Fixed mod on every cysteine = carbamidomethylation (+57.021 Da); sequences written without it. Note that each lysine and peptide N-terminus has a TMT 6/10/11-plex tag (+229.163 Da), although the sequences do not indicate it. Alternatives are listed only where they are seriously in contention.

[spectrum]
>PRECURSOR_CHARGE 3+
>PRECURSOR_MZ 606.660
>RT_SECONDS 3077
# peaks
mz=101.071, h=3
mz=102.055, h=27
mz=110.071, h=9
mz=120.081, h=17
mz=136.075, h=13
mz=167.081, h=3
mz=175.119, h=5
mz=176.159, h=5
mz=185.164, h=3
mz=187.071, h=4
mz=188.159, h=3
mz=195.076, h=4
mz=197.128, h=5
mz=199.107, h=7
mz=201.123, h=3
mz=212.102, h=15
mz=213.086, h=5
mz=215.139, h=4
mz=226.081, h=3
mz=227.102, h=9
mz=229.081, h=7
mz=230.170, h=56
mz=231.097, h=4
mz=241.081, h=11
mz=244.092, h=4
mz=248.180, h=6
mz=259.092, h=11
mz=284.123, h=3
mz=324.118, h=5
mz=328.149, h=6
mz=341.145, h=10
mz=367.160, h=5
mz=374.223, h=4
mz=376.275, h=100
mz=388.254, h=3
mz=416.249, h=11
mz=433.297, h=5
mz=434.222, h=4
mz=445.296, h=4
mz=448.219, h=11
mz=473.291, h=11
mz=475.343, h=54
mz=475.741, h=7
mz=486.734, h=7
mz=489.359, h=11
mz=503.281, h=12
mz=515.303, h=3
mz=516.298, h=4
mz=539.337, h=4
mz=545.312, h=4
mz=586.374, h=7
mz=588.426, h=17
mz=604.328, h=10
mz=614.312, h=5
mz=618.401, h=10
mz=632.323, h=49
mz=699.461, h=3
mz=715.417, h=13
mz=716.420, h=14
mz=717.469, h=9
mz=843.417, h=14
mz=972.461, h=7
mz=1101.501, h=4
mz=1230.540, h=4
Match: WSEPNEEELVK, probability 99%
Elemental formula: C76[13C]8H130N16[15N]2O26
Calculated monoisotopic mass: 1816.9613 Da
Explained intensity: 66%
Backbone bonds with an ion: 9 of 10
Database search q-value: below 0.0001
Protein match: Flap endonuclease 1 (Fen1, P39749)
Organism: Mus musculus
Observed mass: 1816.958 Da
Order not shown by the fragments: P4-N5
Assigned peaks: immonium E = 102.055, int EP-CO = 199.107, int PN = 212.102, int NE-H2O = 226.081, int EP = 227.102, cleaved tag = 230.170, int EE-CO = 231.097, int EE-H2O = 241.081, int NE = 244.092, int EE = 259.092, int EPN = 341.145, y1 = 376.275, a1 = 388.254, b1 = 416.249, y2 = 475.343, b2 = 503.281, y3 = 588.426, a3 = 604.328, b3-H2O = 614.312, b3 = 632.323, y4-H2O = 699.461, y4 = 717.469, b5 = 843.417, b6 = 972.461, b7 = 1101.501, b8 = 1230.540

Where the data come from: The sample analysed here came from Mus musculus. Enzyme used for proteolysis: trypsin. The instrument in this experiment was Q Exactive Plus; ions were fragmented by HCD.